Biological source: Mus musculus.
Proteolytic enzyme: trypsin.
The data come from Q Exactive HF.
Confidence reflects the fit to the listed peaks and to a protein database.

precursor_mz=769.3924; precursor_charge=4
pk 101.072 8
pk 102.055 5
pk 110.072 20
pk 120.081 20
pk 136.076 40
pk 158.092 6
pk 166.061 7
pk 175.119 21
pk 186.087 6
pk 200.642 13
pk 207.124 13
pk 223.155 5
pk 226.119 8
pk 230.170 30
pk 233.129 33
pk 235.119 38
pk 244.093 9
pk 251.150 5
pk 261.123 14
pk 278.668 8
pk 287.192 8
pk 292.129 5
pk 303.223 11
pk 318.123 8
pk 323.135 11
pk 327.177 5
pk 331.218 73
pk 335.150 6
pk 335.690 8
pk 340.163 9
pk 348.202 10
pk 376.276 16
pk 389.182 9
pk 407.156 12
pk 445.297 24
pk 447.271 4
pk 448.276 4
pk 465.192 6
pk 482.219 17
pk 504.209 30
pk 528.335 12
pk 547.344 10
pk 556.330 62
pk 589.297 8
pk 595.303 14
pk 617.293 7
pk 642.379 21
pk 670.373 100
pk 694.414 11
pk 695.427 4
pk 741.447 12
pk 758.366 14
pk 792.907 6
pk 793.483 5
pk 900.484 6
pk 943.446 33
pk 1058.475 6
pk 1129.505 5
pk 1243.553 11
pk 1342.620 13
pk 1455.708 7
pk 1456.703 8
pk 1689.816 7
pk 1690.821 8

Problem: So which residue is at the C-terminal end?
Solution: The residue is arginine (R).

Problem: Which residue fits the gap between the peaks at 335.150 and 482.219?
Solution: Here the gap is 147.069, a match for phenylalanine (F) with its residue mass of 147.068.

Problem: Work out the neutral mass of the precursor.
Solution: 3073.540 Da, which is the difference m/z − 1.00728 multiplied by 4.

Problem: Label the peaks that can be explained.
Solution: 175.119 is y1 +R | 335.150 is y2 +C(+57.02) | 482.219 is y3 +F | 595.303 is y4 +L | 758.366 is y5 +Y | 943.446 is y7 +GQ | 1058.475 is y8 +D | 1129.505 is y9 +A | 1243.553 is y10 +N | 1342.620 is y11 +V | 1455.708 is y12 +L | 1689.816 is y14 +PH | 331.218 is b1 +(+229.16)-T | 556.330 is b3 +PQ | 670.373 is b4 +N | 158.092 is y1-NH3 | 318.123 is y2-NH3 | 465.192 is y3-NH3 | 303.223 is a1 | 528.335 is a3 | 642.379 is a4 | 186.087 is internal-NA | 207.124 is internal-PH-CO | 223.155 is internal-HL-CO | 226.119 is internal-PQ | 233.129 is internal-PY-CO | 235.119 is internal-PH | 244.093 is internal-QD | 251.150 is internal-HL | 261.123 is internal-PY | 292.129 is internal-YQ | 340.163 is internal-PQN | 348.202 is internal-LPH | 389.182 is internal-PYQ | 407.156 is internal-YQD | 447.271 is internal-PHLV | 504.209 is internal-PYQD | 617.293 is internal-PYQDL | 101.072 is imm(Q) | 110.072 is imm(H) | 120.081 is imm(F) | 136.076 is imm(Y) | 230.170 is tag ion | 1456.703 is y12 M+1 | 1690.821 is y14 M+1

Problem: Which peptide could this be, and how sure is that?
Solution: (+229.16)-TPQNVPYQDLPHLVNADGQYLFC(+57.02)R, 0.99